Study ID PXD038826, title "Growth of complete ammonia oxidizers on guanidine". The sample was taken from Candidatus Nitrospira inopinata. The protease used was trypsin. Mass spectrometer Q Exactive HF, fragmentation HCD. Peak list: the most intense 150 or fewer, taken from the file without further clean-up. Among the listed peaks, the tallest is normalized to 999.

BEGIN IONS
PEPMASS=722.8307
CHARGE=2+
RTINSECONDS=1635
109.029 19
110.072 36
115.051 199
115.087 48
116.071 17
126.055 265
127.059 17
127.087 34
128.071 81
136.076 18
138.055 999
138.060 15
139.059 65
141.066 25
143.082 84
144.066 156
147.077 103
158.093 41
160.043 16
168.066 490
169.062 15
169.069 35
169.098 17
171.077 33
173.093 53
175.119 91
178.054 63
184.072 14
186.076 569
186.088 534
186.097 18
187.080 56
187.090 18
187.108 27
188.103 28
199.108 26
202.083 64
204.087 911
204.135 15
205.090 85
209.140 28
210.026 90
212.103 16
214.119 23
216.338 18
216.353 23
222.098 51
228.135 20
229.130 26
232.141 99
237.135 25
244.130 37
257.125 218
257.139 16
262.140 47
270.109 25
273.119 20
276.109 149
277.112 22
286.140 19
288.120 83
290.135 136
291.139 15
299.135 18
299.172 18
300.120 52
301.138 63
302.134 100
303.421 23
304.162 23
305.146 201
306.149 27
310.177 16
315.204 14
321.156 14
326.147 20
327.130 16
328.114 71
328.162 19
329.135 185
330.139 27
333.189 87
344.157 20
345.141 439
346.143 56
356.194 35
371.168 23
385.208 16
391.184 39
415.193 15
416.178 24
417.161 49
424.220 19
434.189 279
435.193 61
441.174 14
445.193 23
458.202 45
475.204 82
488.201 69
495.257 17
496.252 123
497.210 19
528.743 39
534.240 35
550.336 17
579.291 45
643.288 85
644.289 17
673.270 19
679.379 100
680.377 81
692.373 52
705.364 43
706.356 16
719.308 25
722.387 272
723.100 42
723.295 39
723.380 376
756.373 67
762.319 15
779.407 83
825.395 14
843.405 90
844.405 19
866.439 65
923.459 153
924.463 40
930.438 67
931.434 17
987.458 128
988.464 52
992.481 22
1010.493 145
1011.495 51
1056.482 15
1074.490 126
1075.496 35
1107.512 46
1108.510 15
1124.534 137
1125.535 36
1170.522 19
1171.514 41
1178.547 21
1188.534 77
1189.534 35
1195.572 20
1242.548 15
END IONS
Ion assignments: y1 at 175.119 | y2 at 232.141 | y3 at 333.189 | y4 at 496.252 | y5 at 643.288 | y6 at 756.373 | y7 at 843.405 | y8 at 930.438 | y9 at 987.458 | y10 at 1074.490 | y11 at 1188.534 | b1 at 115.051 | b2 at 186.088 | b3 at 257.125 | b4 at 371.168 | b5 at 458.202 | y5-CH4SO at 579.291 | y6-CH4SO at 692.373 | y7-CH4SO at 779.407 | y7-H2O at 825.395 | y8-CH4SO at 866.439 | y9-CH4SO at 923.459 | y10-CH4SO at 1010.493 | y10-H2O at 1056.482 | y10-H2O++ at 528.743 | y11-CH4SO at 1124.534 | y11-H2O at 1170.522 | y11-NH3 at 1171.514 | y12-CH4SO at 1195.572 | y12-NH3 at 1242.548 | b5-NH3 at 441.174 | b6-H2O at 497.210 | a2 at 158.093 | a3 at 229.130 | int(ANS) at 273.119 | int(ANSG) at 330.139 | int(AANS) at 344.157 | int(SSLM(ox)) at 435.193 | imm Y at 136.076 | b2 isotope at 187.090 | y5 isotope at 644.289 | y7 isotope at 844.405 | y9-CH4SO isotope at 924.463 | y8 isotope at 931.434 | y9 isotope at 988.464 | y10-CH4SO isotope at 1011.495 | y10 isotope at 1075.496 | y11-CH4SO isotope at 1125.535 | y11 isotope at 1189.534
First choice: (carb)-AAANSGSSLM(ox)YTGR
Estimated probability: 85%
Also possible: none of these (15%)
Modified residues: carbamylation on the N-terminus and oxidation on M10
Precursor error: +3.9 ppm
Bonds covered: 13 of 13
From protein: Short chain amide porin (NITINOP_3364, A0A0S4KWX2)
Measured neutral mass: 1443.647 Da